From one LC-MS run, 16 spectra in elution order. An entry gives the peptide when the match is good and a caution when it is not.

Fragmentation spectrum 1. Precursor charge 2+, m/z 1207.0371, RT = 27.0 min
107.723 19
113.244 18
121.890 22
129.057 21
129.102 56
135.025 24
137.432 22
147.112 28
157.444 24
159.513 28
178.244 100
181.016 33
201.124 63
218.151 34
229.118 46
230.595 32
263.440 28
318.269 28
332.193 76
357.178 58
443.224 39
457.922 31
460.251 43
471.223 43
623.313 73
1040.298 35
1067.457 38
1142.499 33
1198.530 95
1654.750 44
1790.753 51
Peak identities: 129.102 -> y1-H2O | 147.112 -> y1 | 201.124 -> a2 | 218.151 -> y2 | 229.118 -> b2 | 332.193 -> y3 | 357.178 -> b3 | 443.224 -> y4-NH3 | 460.251 -> y4 | 471.223 -> b4 | 623.313 -> y5 | 1198.530 -> p-NH3^2 | 1654.750 -> y14 | 1790.753 -> b15
Sequence: DLQNC[Carbamidomethyl]QSEN[Deamidated]QRLSSEYQNAK, probability 0.45; else DLQNC[Carbamidomethyl]QSENQ[Deamidated]RLSSEYQNAK, probability 0.35

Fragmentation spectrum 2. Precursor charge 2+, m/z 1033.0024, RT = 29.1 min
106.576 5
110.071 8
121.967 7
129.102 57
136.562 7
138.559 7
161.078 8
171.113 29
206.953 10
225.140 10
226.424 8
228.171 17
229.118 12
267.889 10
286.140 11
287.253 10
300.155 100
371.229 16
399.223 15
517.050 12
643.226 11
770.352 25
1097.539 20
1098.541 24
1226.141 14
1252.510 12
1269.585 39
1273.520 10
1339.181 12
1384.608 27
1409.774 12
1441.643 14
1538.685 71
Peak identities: 110.071 -> H immonium | 171.113 -> b2 | 228.171 -> int. VK | 229.118 -> int. EV | 286.140 -> int. GEV | 300.155 -> b3 | 371.229 -> a4 | 399.223 -> b4 | 1097.539 -> y9 | 1098.541 -> y9 M+1 | 1269.585 -> y11 | 1384.608 -> y12 | 1441.643 -> y13 | 1538.685 -> y14
Sequence: LGEVKPGN[Deamidated]GDYGTSTYHIR, probability 0.90

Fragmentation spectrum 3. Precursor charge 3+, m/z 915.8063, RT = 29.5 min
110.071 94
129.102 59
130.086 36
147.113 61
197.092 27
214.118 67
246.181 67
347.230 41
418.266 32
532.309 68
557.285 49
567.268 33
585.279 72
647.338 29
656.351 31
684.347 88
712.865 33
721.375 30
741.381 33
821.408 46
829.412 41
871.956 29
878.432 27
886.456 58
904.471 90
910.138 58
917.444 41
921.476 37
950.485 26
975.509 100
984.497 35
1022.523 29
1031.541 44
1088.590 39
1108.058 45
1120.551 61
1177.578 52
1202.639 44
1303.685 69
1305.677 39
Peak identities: 110.071 -> H immonium | 129.102 -> y1-H2O | 130.086 -> y1-NH3 | 147.113 -> y1 | 197.092 -> b2-NH3 | 214.118 -> b2 | 246.181 -> y2 | 347.230 -> y3 | 418.266 -> y4 | 532.309 -> y5 | 557.285 -> a5 | 567.268 -> b5-H2O | 585.279 -> b5 | 647.338 -> y6 | 656.351 -> a6 | 684.347 -> b6 | 712.865 -> b12-H2O^2 | 829.412 -> b14^2 | 878.432 -> b7 | 886.456 -> y9-H2O | 904.471 -> y9 | 910.138 -> p-NH3^3 | 921.476 -> b16^2 | 975.509 -> y10 | 984.497 -> b18-H2O^2 | 1022.523 -> y19-H2O^2 | 1031.541 -> y19^2 | 1088.590 -> y11 | 1177.578 -> b10 | 1202.639 -> y12 | 1303.685 -> y13 | 1305.677 -> b11
Sequence: VNFSHVH[Carbamidomethyl]AIDKHTNLAGSIDNATVK, probability 0.25; else VNFSHVHAIDK[Carbamidomethyl]HTNLAGSIDNATVK, probability 0.25; else VNFSHVHAIDKH[Carbamidomethyl]TNLAGSIDNATVK, probability 0.20

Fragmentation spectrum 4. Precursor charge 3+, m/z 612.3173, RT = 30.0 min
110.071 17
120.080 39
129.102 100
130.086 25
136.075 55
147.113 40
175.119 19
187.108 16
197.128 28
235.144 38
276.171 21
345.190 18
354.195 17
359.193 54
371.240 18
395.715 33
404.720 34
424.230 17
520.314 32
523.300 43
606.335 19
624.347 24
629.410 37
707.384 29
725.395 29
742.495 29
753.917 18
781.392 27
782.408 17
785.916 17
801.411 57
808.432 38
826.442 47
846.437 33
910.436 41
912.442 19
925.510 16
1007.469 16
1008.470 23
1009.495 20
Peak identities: 120.080 -> F immonium | 129.102 -> y1-H2O | 130.086 -> y1-NH3 | 147.113 -> y1 | 235.144 -> y4-H2O^2 | 276.171 -> int. FK | 354.195 -> b7-H2O^2 | 359.193 -> y3 | 404.720 -> b8-H2O^2 | 424.230 -> b4 | 523.300 -> b5 | 606.335 -> b6-H2O | 624.347 -> b6 | 707.384 -> b7-H2O | 725.395 -> b7 | 781.392 -> y6 | 808.432 -> b8-H2O | 826.442 -> b8 | 846.437 -> y7-CH4SO | 910.436 -> y7 | 925.510 -> b9 | 1009.495 -> y8
Sequence: [Acetyl]-GRPAVTTTVEM[Oxidation]FKPDK, probability 0.75

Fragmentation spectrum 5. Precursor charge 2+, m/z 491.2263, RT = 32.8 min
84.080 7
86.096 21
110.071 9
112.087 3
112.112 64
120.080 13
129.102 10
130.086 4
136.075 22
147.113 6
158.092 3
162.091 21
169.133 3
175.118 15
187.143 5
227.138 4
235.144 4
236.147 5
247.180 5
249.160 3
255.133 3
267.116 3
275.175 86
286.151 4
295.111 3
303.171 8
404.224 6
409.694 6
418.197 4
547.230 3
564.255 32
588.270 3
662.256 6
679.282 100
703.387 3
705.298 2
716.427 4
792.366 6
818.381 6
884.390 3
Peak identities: 86.096 -> L/I immonium | 112.087 -> R-NH3 immonium | 136.075 -> Y immonium | 158.092 -> y1-NH3 | 162.091 -> a1 | 175.118 -> y1 | 275.175 -> a2 | 286.151 -> y2-NH3 | 303.171 -> b2 | 404.224 -> y3 | 418.197 -> b3 | 547.230 -> y4-NH3 | 564.255 -> y4 | 662.256 -> y5-NH3 | 792.366 -> y6
Sequence: [Delta:H(2)C(2)]-YLDC[Carbamidomethyl]TQR, probability 0.85

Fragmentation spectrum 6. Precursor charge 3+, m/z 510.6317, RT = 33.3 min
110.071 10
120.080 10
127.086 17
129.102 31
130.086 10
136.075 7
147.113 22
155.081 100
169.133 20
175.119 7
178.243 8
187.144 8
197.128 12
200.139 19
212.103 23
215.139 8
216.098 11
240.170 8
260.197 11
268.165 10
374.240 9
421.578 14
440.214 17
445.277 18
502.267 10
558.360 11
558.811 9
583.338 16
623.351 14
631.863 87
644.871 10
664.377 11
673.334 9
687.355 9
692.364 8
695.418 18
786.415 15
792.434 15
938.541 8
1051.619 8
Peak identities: 110.071 -> H immonium | 127.086 -> a2 | 129.102 -> y1-H2O | 130.086 -> y1-NH3 | 147.113 -> y1 | 155.081 -> b2 | 212.103 -> int. PN | 240.170 -> a3 | 260.197 -> y2 | 268.165 -> b3 | 374.240 -> y3 | 421.578 -> y11^3 | 440.214 -> int. PNLD | 445.277 -> y4 | 558.360 -> y5 | 583.338 -> y10^2 | 623.351 -> y11-NH3^2 | 631.863 -> y11^2 | 695.418 -> y6 | 938.541 -> y8 | 1051.619 -> y9
Sequence: [Delta:H(2)C(2)]-AGLPNLDKHIANLK, probability 0.85

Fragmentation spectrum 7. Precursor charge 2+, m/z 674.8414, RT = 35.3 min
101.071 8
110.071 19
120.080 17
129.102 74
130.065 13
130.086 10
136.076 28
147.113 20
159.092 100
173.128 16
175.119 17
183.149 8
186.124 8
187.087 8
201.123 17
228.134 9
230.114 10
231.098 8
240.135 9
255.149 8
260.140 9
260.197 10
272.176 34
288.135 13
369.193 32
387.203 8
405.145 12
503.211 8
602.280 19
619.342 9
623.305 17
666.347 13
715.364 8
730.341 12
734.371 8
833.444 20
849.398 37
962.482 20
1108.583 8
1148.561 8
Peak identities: 101.071 -> Q immonium | 159.092 -> W immonium | 173.128 -> a2 | 201.123 -> b2 | 230.114 -> y2-H2O | 231.098 -> y2-NH3 | 369.193 -> b3-H2O | 387.203 -> b3 | 619.342 -> y6 | 730.341 -> b6 | 734.371 -> y7 | 849.398 -> y8 | 962.482 -> y9 | 1148.561 -> y10
Sequence: VTWIDDSGKVQT, probability 0.90

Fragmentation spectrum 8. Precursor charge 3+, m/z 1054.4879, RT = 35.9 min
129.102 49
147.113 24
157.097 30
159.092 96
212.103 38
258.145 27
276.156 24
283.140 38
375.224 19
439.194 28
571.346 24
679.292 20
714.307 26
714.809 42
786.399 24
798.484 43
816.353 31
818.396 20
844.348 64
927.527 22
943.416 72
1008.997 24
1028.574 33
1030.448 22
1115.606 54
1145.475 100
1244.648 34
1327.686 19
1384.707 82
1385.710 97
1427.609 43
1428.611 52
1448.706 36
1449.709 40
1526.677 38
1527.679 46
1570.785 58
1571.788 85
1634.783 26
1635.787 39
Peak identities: 129.102 -> a2 | 147.113 -> y1 | 157.097 -> b2 | 159.092 -> W immonium | 212.103 -> int. PN | 258.145 -> a3 | 276.156 -> y2 | 283.140 -> int. PNA | 375.224 -> y3 | 439.194 -> int. HVSD | 571.346 -> y5 | 714.307 -> b13^2 | 714.809 -> b13^2 M+1 | 798.484 -> y7 | 816.353 -> a7 | 844.348 -> b7 | 927.527 -> y8 | 943.416 -> b8 | 1028.574 -> y9 | 1030.448 -> b9 | 1115.606 -> y10 | 1145.475 -> b10 | 1244.648 -> y11 | 1327.686 -> y12-CH4SO | 1384.707 -> y13-CH4SO | 1385.710 -> y13-CH4SO M+1 | 1427.609 -> b13 | 1428.611 -> b13 M+1 | 1448.706 -> y13 | 1449.709 -> y13 M+1 | 1526.677 -> b14 | 1527.679 -> b14 M+1 | 1570.785 -> y14-CH4SO | 1571.788 -> y14-CH4SO M+1 | 1634.783 -> y14 | 1635.787 -> y14 M+1
Sequence: GVEEEYHVSDPNAVWGM[Oxidation]ESTEARPVVEK via the M+1 peak, probability 0.80

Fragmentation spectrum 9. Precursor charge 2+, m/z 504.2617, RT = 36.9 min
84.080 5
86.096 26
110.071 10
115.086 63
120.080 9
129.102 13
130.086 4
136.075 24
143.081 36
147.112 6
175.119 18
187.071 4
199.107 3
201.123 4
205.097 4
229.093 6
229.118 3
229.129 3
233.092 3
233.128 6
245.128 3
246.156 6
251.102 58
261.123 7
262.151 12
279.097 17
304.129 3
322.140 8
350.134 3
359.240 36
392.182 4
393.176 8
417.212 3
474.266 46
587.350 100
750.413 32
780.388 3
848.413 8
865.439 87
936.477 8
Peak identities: 86.096 -> L/I immonium | 115.086 -> a2 | 136.075 -> Y immonium | 143.081 -> b2 | 175.119 -> y1 | 187.071 -> int. AN[Deamidated] | 201.123 -> int. LD-CO | 229.118 -> int. LD | 229.129 -> y2-NH3 | 246.156 -> y2 | 251.102 -> int. N[Deamidated]Y-CO | 279.097 -> int. N[Deamidated]Y | 350.134 -> int. AN[Deamidated]Y | 359.240 -> y3 | 392.182 -> int. N[Deamidated]YL | 474.266 -> y4 | 587.350 -> y5 | 750.413 -> y6 | 848.413 -> y7-NH3 | 865.439 -> y7 | 936.477 -> y8
Sequence: AAN[Deamidated]YLDLAR, probability 0.99

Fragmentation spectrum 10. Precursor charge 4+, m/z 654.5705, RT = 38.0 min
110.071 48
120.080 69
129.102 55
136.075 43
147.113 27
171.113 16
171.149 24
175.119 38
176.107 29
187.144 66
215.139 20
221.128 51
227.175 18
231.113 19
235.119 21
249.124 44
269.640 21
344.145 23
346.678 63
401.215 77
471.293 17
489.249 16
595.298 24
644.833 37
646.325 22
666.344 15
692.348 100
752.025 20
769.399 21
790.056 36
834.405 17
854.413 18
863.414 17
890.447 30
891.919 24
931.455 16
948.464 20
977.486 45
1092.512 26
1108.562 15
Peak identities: 110.071 -> H immonium | 120.080 -> F immonium | 175.119 -> y1 | 187.144 -> int. TI-CO | 215.139 -> int. TI | 221.128 -> a2 | 231.113 -> b2-H2O | 235.119 -> int. HP | 249.124 -> b2 | 269.640 -> y4^2 | 344.145 -> int. IDD | 346.678 -> y6^2 | 401.215 -> y3 | 489.249 -> y9^2 | 595.298 -> y5 | 692.348 -> y6 | 752.025 -> y19^3 | 834.405 -> y14^2 | 854.413 -> b14-H2O^2 | 863.414 -> b14^2 | 890.447 -> y8 | 891.919 -> y15^2 | 948.464 -> b8 | 977.486 -> y9
Sequence: FTIDDLKDFRQW[Oxidation]GSPTPGHPER, probability 0.70

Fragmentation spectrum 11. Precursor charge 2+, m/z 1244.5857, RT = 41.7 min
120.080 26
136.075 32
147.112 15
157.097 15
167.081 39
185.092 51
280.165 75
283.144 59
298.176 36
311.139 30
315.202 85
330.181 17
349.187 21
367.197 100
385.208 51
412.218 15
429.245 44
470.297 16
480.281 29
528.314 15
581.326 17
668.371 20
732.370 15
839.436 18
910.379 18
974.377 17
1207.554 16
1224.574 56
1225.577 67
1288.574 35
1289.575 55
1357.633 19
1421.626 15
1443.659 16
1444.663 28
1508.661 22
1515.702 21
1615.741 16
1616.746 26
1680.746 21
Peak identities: 120.080 -> F immonium | 136.075 -> Y immonium | 147.112 -> y1 | 283.144 -> a2 | 298.176 -> y3-NH3 | 311.139 -> b2 | 315.202 -> y3 | 385.208 -> int. PSLS | 412.218 -> y4-NH3 | 429.245 -> y4 | 528.314 -> y5
Sequence: FYPSLSITASSGWSN[Deamidated]GNGMVNPAK via the M+2 peak, probability 0.30; else FYPSLSITASSGWSNGN[Deamidated]GMVNPAK via the M+2 peak, probability 0.25

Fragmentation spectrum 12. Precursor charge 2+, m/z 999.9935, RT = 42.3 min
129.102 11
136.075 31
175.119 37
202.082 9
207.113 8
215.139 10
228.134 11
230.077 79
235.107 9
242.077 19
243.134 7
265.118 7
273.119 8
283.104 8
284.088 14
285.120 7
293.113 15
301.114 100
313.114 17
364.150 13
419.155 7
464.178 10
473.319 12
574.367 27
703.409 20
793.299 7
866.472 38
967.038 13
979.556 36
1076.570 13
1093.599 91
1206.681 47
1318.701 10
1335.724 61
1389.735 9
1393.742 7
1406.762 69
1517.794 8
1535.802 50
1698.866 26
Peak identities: -
Sequence: unassigned

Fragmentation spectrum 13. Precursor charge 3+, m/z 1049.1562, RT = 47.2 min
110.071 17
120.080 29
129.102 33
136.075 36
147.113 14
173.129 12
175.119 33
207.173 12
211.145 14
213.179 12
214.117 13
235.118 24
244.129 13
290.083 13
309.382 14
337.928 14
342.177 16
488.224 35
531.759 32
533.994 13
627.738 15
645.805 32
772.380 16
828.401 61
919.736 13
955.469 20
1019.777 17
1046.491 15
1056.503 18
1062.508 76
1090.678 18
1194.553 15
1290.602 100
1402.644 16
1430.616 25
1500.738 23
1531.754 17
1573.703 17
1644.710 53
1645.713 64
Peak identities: 110.071 -> H immonium | 120.080 -> F immonium | 136.075 -> Y immonium | 175.119 -> y1 | 211.145 -> int. PI | 235.118 -> int. PH | 290.083 -> int. C[Carbamidomethyl]E | 531.759 -> y9^2 | 645.805 -> y11^2 | 828.401 -> y7 | 955.469 -> b8 | 1062.508 -> y9 | 1290.602 -> y11 | 1430.616 -> b11 | 1500.738 -> y13 | 1644.710 -> b13 | 1645.713 -> b13 M+1
Sequence: AC[Carbamidomethyl]DEIRPIWC[Carbamidomethyl]EVDPLPMPHGSAYFQR via the M+1 peak, probability 0.90

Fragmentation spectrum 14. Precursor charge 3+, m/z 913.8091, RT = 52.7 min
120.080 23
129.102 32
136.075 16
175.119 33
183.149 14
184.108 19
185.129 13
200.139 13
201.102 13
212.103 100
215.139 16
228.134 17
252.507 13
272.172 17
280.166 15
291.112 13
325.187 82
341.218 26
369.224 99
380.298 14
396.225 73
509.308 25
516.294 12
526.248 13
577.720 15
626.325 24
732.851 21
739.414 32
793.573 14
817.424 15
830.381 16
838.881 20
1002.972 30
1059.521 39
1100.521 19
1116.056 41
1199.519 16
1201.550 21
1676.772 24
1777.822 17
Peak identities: 120.080 -> F immonium | 129.102 -> y1-H2O | 136.075 -> Y immonium | 184.108 -> a2 | 185.129 -> int. IA | 200.139 -> int. NI-CO | 212.103 -> b2 | 215.139 -> int. IT | 228.134 -> int. NI | 325.187 -> b3 | 341.218 -> int. LLN | 396.225 -> b4 | 509.308 -> b5 | 732.851 -> y11^2 | 830.381 -> y13-NH3^2 | 838.881 -> y13^2 | 1002.972 -> y16^2 | 1059.521 -> y17^2 | 1116.056 -> y18^2 | 1676.772 -> y13 | 1777.822 -> y14
Sequence: [Delta:H(2)C(2)]-ANIAILLNITPDHLDRYDNQFEK, probability 0.35

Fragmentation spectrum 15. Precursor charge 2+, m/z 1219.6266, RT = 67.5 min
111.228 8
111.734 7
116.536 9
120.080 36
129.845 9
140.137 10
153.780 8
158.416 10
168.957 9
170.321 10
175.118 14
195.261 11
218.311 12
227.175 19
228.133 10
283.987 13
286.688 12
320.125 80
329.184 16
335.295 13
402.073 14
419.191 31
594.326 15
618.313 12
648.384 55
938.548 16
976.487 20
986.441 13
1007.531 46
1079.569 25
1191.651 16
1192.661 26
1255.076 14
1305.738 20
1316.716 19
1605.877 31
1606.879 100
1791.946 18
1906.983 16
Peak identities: 120.080 -> F immonium | 175.118 -> y1 | 227.175 -> int. IL | 228.133 -> int. QV | 320.125 -> b3 | 419.191 -> b4 | 648.384 -> y5 | 1007.531 -> y8 | 1191.651 -> y10 | 1605.877 -> y14 | 1791.946 -> y16 | 1906.983 -> y17
Sequence: DGFVIDGQ[Deamidated]PGFILAPFDQVFVR, probability 0.30

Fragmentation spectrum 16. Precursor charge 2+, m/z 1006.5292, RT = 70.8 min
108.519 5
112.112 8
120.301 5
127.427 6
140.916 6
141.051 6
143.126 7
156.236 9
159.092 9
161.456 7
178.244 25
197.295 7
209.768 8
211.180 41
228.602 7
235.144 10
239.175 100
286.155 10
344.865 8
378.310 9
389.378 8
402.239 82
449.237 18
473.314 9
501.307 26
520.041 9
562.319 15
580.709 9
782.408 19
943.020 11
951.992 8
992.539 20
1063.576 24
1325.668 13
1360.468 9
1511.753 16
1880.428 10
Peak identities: 159.092 -> W immonium | 211.180 -> a2 | 239.175 -> b2 | 286.155 -> int. VW | 402.239 -> b3 | 449.237 -> y4 | 473.314 -> a4 | 501.307 -> b4 | 562.319 -> y5 | 782.408 -> y7 | 992.539 -> y9 | 1063.576 -> y10 | 1325.668 -> y12 | 1511.753 -> y13
Sequence: [Delta:H(2)C(2)]-VLYVWFDAPIGYISNTK, probability 0.85

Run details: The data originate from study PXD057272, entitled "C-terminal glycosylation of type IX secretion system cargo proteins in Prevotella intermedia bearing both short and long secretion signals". The sample analysed here came from Prevotella intermedia ATCC 25611 = DSM 20706. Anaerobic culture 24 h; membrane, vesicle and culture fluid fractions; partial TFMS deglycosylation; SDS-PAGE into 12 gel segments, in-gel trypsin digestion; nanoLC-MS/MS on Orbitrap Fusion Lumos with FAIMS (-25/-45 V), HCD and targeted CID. Sample conditions: strain: ATCC 25611; medium: brain-heart infusion and tryptic soy broth with hemin, vitamin K and cysteine; time: 24 h growth. Digested with trypsin. Instrument = Orbitrap Fusion Lumos.